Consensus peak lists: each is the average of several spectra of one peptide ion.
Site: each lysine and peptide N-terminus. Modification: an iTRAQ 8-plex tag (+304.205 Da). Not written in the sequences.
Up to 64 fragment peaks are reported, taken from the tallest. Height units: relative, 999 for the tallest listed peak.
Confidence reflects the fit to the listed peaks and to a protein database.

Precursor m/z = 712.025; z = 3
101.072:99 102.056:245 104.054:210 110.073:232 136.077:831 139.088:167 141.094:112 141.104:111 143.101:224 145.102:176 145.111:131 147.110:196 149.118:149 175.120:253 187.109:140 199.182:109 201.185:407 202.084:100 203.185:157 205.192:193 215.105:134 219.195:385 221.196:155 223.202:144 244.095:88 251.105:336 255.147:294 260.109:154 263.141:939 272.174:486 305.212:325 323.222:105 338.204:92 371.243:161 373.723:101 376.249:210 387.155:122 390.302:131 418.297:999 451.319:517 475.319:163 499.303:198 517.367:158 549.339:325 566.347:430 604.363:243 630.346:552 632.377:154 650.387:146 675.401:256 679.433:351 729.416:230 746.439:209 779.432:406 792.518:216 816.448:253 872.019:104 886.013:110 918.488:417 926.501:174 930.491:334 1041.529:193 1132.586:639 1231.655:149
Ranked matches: {"LMTEFN[+0.9840]YNSVMQVPR": "99%"}
Modified residues: deamidation on N6
Chemical formula: C87[13C]7H148N23[15N]O28S2
Monoisotopic mass: 2133.0542 Da
Explained intensity: 42%
Bond coverage: 14 of 14
Organism: Escherichia coli
Residues whose order the peaks leave open: none
Fragment annotation:
mz,ion
101.072,imm. Q
102.056,imm. E
104.054,imm. M
136.077,imm. Y
175.120,y1+
255.147,y2-NH3+
272.174,y2+
305.212,whole tag
371.243,y3+
390.302,a1+
418.297,b1+
499.303,y4+
549.339,b2+
630.346,y5+
632.377,b3-H2O+
650.387,b3+
729.416,y6+
779.432,b4+
816.448,y7+
926.501,b5+
930.491,y8+
1041.529,b6+

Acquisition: The sample was taken from Escherichia coli. Tandem mass spectra were obtained by HCD.